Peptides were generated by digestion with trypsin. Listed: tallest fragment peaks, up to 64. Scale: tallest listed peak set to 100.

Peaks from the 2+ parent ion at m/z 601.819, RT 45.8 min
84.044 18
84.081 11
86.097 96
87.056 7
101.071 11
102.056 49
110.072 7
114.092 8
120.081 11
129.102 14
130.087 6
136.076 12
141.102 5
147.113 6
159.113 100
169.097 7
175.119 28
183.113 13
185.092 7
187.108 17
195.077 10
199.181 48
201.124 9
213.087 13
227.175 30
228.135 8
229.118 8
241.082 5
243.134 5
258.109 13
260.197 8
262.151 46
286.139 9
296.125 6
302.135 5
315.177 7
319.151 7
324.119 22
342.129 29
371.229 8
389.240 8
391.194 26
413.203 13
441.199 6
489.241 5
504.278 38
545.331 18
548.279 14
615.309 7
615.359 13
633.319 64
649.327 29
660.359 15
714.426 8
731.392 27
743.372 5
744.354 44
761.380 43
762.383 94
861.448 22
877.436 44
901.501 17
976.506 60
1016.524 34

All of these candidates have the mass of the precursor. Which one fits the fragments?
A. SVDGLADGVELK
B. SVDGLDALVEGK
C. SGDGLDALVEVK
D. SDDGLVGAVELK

A (SVDGLADGVELK). Matched b and y ions per candidate: 10 for A, 7 for B, 1 for C and 3 for D.

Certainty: confident
Peak identities: a2 = 159.113, immonium L/I = 86.097, immonium E = 102.056, y10 = 1016.524, y7 = 731.392, y5 = 545.331, immonium E-H2O = 84.044, b2 = 187.108, y9 = 901.501, y6 = 660.359, y1-H2O = 129.102, immonium K-NH3 = 84.081, internal-DGL = 286.139, y3-H2O = 371.229, y3 = 389.240, y2 = 260.197, b2-H2O = 169.097, y1-NH3 = 130.087, y1 = 147.113, b3 = 302.135